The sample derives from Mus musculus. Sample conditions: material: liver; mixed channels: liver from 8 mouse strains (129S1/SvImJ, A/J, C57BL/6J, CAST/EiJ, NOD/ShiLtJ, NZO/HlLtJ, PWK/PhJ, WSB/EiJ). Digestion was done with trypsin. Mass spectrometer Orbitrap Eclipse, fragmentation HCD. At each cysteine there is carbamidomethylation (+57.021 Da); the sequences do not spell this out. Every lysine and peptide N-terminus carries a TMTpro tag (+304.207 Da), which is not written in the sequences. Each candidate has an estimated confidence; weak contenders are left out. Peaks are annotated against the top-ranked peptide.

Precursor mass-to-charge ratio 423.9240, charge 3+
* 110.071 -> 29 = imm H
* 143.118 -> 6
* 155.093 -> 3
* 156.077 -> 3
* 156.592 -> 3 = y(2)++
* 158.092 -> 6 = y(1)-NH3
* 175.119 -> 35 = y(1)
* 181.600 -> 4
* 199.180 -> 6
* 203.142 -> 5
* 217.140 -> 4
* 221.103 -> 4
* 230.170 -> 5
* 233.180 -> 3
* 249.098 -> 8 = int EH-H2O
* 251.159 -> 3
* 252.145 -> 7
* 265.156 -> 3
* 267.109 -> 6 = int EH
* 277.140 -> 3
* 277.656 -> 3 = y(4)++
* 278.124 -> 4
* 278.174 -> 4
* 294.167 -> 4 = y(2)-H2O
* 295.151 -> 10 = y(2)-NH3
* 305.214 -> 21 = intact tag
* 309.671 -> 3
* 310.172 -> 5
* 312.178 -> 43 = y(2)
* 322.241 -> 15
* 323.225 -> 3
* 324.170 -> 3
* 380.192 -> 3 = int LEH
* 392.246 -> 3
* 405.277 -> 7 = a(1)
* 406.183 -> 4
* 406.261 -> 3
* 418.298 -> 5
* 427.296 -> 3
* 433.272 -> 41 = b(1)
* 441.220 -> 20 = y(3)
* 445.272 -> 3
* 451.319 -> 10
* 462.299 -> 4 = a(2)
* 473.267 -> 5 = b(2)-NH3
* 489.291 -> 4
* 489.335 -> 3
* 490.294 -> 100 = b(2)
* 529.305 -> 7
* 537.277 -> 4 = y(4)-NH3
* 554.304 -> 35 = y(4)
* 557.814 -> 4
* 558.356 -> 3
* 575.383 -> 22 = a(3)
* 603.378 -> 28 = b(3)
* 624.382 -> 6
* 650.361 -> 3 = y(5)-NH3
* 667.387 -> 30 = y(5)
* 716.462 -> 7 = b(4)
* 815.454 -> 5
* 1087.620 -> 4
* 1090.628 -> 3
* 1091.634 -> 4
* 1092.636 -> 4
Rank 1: QGILLEHR (0.99)
Calculated monoisotopic mass: 1268.7526 Da | Mass error: -1.9 ppm | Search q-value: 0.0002 | Stretches of unproven order: none